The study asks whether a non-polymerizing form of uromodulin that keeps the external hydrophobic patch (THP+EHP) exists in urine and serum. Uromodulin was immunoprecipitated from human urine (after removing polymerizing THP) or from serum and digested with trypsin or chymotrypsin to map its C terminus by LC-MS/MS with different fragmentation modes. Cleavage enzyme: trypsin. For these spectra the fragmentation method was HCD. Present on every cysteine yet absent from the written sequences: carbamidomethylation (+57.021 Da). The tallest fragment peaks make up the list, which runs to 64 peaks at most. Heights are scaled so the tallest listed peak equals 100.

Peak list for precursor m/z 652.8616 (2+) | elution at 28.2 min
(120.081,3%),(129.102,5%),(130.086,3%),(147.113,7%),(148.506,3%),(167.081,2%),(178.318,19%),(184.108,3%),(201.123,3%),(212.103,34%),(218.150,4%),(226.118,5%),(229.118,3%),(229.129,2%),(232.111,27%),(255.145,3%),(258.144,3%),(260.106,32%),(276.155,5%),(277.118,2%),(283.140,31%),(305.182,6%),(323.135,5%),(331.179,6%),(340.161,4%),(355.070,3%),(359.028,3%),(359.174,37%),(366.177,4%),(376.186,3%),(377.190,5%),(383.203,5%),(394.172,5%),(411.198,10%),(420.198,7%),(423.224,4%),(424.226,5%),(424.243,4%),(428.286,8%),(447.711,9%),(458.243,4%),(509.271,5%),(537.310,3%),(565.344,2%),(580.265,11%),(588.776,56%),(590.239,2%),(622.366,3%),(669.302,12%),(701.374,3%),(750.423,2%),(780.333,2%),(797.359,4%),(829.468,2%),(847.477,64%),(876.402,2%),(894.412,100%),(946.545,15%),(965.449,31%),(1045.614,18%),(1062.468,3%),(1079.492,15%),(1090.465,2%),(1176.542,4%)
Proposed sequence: CVVVPQGHPLAK, firm
PTMs: only the fixed ones | Formula: C58H97N17O15S | Theoretical neutral mass: 1303.7071 Da | Error: +1.2 ppm | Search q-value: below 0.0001 | Order taken from the database: C1-V2, P9-L10
Fragment ions: {"129.102": "y1-H2O+", "130.086": "y1-NH3+", "147.113": "y1+", "201.123": "y2-NH3+", "218.150": "y2+", "232.111": "a2+", "260.106": "b2+", "283.140": "int. PQG", "331.179": "a3+", "359.174": "b3+", "420.198": "int. PQGH", "424.243": "y8++", "428.286": "y4+", "458.243": "b4+", "565.344": "y5+", "622.366": "y6+", "750.423": "y7+", "847.477": "y8+", "946.545": "y9+", "1045.614": "y10+"}
Likely interfering peptide: GAPNAPQCGFSAK (2+), giving b3+ 226.118, y3+ 305.182, b4+ 340.161, b5+ 411.198, y5+ 509.271, y6+ 669.302, y7+ 797.359, y8+ 894.412, y9+ 965.449, y10+ 1079.492, y11+ 1176.542